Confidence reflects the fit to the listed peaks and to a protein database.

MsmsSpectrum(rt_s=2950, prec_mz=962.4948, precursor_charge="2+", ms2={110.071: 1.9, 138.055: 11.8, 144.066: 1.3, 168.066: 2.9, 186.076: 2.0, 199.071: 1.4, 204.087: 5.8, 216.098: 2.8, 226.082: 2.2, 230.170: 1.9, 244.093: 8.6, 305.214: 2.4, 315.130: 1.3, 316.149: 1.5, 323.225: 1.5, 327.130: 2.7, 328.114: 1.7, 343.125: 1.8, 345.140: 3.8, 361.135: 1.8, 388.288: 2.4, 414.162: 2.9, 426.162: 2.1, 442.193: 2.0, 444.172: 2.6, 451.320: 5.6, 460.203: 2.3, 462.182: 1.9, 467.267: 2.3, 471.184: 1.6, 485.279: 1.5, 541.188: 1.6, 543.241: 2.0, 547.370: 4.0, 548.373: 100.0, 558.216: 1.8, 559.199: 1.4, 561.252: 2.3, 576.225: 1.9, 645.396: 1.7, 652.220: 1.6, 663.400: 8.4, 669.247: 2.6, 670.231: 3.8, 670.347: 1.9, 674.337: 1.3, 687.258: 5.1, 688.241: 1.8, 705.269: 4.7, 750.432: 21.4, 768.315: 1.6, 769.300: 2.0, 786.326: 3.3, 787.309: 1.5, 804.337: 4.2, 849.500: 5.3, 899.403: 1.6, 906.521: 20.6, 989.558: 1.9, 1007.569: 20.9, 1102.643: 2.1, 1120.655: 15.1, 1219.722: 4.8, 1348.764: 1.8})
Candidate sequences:
  NETSGSEVLTGVSDPK(+304.21)	firm, 99%
Modified residues: a TMTpro tag on K16 | Elemental formula: C74[13C]7H135N19[15N]2O32 | Calculated mass: 1922.9758 Da | Explained intensity: 78% | Backbone bonds with an ion: 12 of 15 | Protein match: Gamma-aminobutyric acid receptor subunit beta-1 (Gabrb1, P15431) | Location: 376-391 | Observed mass: 1922.975 Da
Fragment assignments:
548.373 → y2
750.432 → y4
1007.569 → y7
906.521 → y6
1120.655 → y8
244.093 → b2
663.400 → y3
451.320 → y1
849.500 → y5
687.258 → b7-H2O
1219.722 → y9
705.269 → b7
804.337 → b8
345.140 → b3
786.326 → b8-H2O
414.162 → b4-H2O
216.098 → a2
327.130 → b3-H2O
305.214 → tag ion
226.082 → b2-H2O
1102.643 → y8-H2O
989.558 → y7-H2O
576.225 → b6
688.241 → b7-NH3
558.216 → b6-H2O
1348.764 → y10
361.135 → SGSE internal
328.114 → b3-NH3
471.184 → b5-H2O
899.403 → b9-H2O
787.309 → b8-NH3
316.149 → SEV internal
559.199 → b6-NH3

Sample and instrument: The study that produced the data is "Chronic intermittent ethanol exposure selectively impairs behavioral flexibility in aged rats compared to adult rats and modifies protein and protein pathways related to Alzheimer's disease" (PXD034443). Source organism: Rattus norvegicus. Sample details: material: hippocampus; time: aged (70 weeks old at start); tmt mix: ethanol gavage and water gavage rats; fraction: 7. Protease for the digest: trypsin. Instrument used: Q Exactive HF.